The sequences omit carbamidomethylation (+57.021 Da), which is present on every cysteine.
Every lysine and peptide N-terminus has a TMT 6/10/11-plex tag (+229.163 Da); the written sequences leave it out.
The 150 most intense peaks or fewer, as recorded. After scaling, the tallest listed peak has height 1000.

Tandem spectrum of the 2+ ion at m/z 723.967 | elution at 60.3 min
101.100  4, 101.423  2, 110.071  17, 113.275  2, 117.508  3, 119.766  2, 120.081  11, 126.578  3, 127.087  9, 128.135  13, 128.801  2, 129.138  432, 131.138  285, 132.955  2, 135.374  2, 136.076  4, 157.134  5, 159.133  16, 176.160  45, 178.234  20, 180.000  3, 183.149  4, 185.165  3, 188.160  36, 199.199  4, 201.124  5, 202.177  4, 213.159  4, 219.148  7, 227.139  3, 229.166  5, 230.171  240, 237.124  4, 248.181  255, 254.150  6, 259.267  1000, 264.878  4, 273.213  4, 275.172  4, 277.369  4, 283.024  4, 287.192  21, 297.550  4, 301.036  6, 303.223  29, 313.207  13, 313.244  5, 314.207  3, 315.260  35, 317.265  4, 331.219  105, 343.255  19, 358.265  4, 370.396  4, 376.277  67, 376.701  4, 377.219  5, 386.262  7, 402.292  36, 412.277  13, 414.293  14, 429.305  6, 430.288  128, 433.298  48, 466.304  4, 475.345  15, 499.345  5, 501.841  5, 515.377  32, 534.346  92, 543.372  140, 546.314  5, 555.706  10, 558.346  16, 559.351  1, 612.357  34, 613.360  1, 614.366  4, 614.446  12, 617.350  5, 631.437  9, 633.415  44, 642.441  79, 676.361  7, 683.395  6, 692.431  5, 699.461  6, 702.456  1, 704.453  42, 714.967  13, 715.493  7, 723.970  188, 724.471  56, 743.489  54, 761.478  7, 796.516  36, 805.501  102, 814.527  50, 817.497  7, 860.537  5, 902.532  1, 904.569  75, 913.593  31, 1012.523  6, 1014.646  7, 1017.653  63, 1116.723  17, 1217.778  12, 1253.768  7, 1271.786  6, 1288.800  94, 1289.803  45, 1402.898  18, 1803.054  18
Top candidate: TVIVTAVTGK, probability 99%
Mods: only the fixed ones
Explained intensity: 56%
Backbone bonds with an ion: 9 of 9
Taxon: Bacillus subtilis
Precursor neutral mass: 1445.919 Da
Order not fixed by the main ion series: none
Labelled peaks: 128.135 is tag reporter; 129.138 is tag reporter; 131.138 is tag reporter; 230.171 is intact tag; 303.223 is a1; 314.207 is int(IVT); 331.219 is b1; 358.265 is y1-H2O; 376.277 is y1; 402.292 is a2; 412.277 is b2-H2O; 430.288 is b2; 433.298 is y2; 515.377 is a3; 534.346 is y3; 543.372 is b3; 614.446 is a4; 633.415 is y4; 642.441 is b4; 704.453 is y5; 714.967 is precursor-H2O²⁺; 715.493 is a5; 723.970 is precursor²⁺; 724.471 is precursor²⁺ isotope; 743.489 is b5; 796.516 is b6-H2O; 805.501 is y6; 814.527 is b6; 904.569 is y7; 913.593 is b7; 1014.646 is b8; 1017.653 is y8; 1116.723 is y9

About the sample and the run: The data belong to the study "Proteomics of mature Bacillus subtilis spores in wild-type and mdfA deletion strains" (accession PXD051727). Sample source (organism): Bacillus subtilis PY79. Recorded for this sample: strain: PY79; material: mature spores; extract: high pH reversed-phase peptide fraction; fraction: 7. Enzyme used for proteolysis: trypsin. Acquired on Orbitrap Fusion.